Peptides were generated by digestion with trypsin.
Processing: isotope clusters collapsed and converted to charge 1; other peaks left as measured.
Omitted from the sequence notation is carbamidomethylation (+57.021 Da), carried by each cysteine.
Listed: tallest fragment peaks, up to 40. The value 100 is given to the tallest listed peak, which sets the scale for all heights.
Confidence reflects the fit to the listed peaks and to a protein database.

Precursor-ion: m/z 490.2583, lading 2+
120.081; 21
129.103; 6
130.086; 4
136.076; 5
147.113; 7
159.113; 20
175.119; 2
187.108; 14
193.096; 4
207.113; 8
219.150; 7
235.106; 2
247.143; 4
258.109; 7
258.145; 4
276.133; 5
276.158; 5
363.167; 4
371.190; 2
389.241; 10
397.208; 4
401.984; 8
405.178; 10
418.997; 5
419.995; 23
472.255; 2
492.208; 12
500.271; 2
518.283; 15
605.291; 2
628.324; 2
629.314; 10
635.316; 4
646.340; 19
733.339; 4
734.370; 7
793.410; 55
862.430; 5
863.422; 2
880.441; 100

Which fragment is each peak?
147.11 is y1; 276.16 is y2; 389.24 is y3; 518.28 is y4; 646.34 is y5; 793.41 is y6; 397.21 is y6²⁺; 880.44 is y7; 187.11 is b2; 129.10 is y1-H2O; 130.09 is y1-NH3; 258.15 is y2-H2O; 500.27 is y4-H2O; 629.31 is y5-NH3; 862.43 is y7-H2O; 863.42 is y7-NH3; 159.11 is a2; 207.11 is internal SF-CO; 235.11 is internal SF; 258.11 is internal QE; 276.13 is internal FQ; 363.17 is internal SFQ; 371.19 is internal QEI; 405.18 is internal FQE; 492.21 is internal SFQE; 120.08 is immonium F

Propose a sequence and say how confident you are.
VSFQEIEK
Reliability: 0.99

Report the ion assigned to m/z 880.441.
What appears at m/z 880.441 is y7, namely the last 7 residues (SFQEIEK), charge 1+.

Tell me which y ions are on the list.
y1, y2, y3, y4, y5, y6 and y7.

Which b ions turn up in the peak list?
b2.